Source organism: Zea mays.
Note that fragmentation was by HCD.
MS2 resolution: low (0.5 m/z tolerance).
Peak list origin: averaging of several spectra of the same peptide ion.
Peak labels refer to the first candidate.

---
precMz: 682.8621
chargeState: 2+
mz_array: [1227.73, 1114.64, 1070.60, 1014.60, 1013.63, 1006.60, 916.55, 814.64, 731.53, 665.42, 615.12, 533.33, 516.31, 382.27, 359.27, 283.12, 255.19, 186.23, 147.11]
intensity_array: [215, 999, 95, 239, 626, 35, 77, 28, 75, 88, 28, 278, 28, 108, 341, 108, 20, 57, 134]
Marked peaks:
1114.64,y11
1013.63,y10
359.27,y3
533.33,y5
1014.60,y10 M+1
1227.73,y12
147.11,y1
916.55,y9
731.53,y7
1006.60,b10
516.31,y5-NH3
814.64,b8-H2O
Peptide candidates:
1. HITPNAVVSSPDK 0.99
Calculated monoisotopic mass: 1363.7096 Da
Share of listed intensity explained: 86%